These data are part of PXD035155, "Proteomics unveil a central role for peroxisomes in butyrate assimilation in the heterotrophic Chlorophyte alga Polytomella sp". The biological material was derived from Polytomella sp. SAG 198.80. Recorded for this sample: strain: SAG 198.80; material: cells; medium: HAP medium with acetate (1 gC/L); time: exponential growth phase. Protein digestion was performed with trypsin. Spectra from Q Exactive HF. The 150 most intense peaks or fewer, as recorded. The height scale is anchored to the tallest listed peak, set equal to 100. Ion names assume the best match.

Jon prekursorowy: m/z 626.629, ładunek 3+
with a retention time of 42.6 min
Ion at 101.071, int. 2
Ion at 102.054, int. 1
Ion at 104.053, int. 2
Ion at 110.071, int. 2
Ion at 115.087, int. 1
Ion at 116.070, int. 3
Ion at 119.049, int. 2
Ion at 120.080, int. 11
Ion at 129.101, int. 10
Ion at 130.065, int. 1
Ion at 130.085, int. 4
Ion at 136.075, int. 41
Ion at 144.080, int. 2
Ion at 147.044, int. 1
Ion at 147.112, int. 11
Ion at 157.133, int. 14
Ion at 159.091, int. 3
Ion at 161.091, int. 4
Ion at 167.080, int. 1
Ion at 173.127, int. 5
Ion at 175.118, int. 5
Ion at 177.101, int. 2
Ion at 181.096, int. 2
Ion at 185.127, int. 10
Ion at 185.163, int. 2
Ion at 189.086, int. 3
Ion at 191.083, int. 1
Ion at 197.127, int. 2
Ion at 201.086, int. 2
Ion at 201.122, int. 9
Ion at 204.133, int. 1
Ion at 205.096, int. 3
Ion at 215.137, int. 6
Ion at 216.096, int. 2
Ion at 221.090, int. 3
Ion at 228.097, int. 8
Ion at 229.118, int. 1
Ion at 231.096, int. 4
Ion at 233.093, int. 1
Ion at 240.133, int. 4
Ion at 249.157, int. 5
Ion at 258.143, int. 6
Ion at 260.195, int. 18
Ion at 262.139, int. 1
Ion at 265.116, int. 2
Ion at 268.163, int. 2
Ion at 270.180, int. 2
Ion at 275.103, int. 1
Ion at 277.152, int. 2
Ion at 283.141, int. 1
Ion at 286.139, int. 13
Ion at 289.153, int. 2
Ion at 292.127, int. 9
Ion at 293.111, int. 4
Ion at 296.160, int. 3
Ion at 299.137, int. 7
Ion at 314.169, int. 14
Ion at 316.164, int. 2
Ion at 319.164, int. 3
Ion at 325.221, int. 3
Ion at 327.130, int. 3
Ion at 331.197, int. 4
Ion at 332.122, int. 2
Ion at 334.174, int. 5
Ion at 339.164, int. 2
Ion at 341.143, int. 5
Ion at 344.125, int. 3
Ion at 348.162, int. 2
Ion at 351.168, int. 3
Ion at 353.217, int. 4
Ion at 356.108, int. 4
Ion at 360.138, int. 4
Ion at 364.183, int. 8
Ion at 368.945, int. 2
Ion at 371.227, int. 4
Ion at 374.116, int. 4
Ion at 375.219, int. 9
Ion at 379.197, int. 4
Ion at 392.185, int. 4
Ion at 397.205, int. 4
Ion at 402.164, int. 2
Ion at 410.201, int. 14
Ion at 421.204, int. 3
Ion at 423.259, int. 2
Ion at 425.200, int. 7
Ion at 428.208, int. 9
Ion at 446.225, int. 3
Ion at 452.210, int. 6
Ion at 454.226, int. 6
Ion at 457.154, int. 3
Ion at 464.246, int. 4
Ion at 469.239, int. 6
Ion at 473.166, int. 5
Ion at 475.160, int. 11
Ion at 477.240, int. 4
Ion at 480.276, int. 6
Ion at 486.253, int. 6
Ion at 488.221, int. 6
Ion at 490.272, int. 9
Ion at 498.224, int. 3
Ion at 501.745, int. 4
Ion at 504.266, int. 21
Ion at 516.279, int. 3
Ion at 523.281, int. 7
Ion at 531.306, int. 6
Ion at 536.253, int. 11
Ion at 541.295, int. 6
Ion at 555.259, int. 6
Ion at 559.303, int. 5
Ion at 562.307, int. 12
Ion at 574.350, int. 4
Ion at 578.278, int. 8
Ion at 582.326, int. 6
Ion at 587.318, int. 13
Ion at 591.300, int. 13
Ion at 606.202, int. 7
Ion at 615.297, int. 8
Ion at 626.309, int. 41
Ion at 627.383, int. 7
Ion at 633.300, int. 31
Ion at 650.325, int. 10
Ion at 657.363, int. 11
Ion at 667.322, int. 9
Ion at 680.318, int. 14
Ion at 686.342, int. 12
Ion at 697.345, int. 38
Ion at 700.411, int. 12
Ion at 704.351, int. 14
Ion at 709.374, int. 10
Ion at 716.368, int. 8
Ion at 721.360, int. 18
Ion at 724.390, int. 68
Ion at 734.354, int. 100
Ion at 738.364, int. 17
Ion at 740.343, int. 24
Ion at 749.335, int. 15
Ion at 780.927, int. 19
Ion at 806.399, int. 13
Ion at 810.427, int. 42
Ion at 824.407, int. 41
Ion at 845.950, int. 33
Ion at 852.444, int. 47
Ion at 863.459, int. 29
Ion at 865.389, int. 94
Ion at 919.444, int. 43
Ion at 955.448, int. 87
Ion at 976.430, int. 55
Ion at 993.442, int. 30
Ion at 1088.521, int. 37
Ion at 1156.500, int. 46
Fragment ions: Q immonium = 101.071 | E immonium = 102.054 | M immonium = 104.053 | y(1)-H2O = 129.101 | y(1)-NH3 = 130.085 | Y immonium = 136.075 | y(1) = 147.112 | a(2) = 161.091 | b(2) = 189.086 | b(3)-H2O = 228.097 | internal GIS-H2O = 240.133 | internal GIS = 258.143 | y(2) = 260.195 | internal EED-H2O = 356.108 | internal TEE = 360.138 | internal SLY = 364.183 | internal GISL = 371.227 | internal EED = 374.116 | y(3) = 375.219 | b(5)-H2O = 428.208 | b(5) = 446.225 | internal TEED = 475.160 | y(4)-H2O = 486.253 | y(8)-H2O^2+ = 488.221 | y(4) = 504.266 | a(6) = 531.306 | b(6)-H2O = 541.295 | b(6) = 559.303 | y(5)-H2O = 615.297 | y(5) = 633.300 | b(7)-H2O = 704.351 | y(6) = 734.354 | y(7) = 865.389 | y(8)-NH3 = 976.430 | y(8) = 993.442 | y(9) = 1156.500
Sequence: STGISLYYQMTEEDLK
Estimated probability: 99%
Other candidates: none
Modifications: none; Monoisotopic mass: 1876.8764 Da; Explained intensity: 35%; From protein: Elongation factor Tu, chloroplastic (PPAR00522_LOCUS3207, A0A6U0UDS7); Residues the ladder does not order: S1-T2, G3-S5